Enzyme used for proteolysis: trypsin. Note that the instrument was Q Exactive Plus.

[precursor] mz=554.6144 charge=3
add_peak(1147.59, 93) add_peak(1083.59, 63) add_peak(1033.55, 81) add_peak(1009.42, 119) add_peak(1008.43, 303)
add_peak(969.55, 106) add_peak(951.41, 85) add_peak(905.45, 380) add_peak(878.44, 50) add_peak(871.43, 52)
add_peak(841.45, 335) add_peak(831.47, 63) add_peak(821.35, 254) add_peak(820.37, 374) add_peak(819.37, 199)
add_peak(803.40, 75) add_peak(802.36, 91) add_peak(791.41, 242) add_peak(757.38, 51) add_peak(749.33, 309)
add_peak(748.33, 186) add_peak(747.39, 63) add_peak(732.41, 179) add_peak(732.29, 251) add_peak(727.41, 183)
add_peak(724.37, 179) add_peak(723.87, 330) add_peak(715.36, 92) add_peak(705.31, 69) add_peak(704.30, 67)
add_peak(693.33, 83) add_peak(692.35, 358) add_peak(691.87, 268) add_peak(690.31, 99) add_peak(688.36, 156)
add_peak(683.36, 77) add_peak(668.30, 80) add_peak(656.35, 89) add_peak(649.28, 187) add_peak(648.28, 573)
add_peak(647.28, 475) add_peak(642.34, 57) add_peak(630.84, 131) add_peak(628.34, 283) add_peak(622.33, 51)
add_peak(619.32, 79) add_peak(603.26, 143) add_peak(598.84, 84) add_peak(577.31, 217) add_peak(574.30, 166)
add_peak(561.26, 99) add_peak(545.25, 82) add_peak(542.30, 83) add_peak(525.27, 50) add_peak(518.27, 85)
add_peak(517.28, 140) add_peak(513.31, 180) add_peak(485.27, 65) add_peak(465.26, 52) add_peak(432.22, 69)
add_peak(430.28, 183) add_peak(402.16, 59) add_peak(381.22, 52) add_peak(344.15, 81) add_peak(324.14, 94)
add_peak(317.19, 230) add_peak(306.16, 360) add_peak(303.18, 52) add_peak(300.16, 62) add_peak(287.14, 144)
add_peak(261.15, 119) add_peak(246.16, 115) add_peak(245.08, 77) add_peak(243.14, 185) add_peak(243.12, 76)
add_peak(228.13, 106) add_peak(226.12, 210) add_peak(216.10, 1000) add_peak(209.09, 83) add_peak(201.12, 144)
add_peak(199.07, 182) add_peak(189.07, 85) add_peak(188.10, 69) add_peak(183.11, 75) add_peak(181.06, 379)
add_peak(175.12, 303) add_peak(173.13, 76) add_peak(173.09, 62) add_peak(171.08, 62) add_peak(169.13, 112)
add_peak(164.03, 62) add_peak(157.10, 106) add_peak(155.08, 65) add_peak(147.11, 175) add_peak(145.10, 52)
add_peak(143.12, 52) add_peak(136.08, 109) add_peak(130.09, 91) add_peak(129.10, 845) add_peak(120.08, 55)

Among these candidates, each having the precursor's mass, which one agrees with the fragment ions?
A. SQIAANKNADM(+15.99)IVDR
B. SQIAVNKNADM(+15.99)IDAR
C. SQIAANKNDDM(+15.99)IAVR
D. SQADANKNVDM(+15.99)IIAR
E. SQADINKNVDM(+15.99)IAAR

The answer is E.

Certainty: confident
Fragment annotation:
175.12: y1+
188.10: a2+
199.07: b2-NH3+
216.10: b2+
246.16: y2+
287.14: b3+
300.16: int ADI
317.19: y3+
402.16: b4+
430.28: y4+
485.27: y9-CH4SO++
513.31: y5-CH4SO+
517.28: y9++
542.30: y10-CH4SO++
574.30: y10++
577.31: y5+
598.84: y11-CH4SO++
622.33: y11-NH3++
628.34: y6-CH4SO+
630.84: y11++
688.36: y12++
691.87: y13-CH4SO++
692.35: y6+
715.36: y13-NH3++
723.87: y13++
727.41: y7-CH4SO+
757.38: b7+
791.41: y7+
841.45: y8-CH4SO+
871.43: b8+
905.45: y8+
969.55: y9-CH4SO+
1033.55: y9+
1083.59: y10-CH4SO+
1147.59: y10+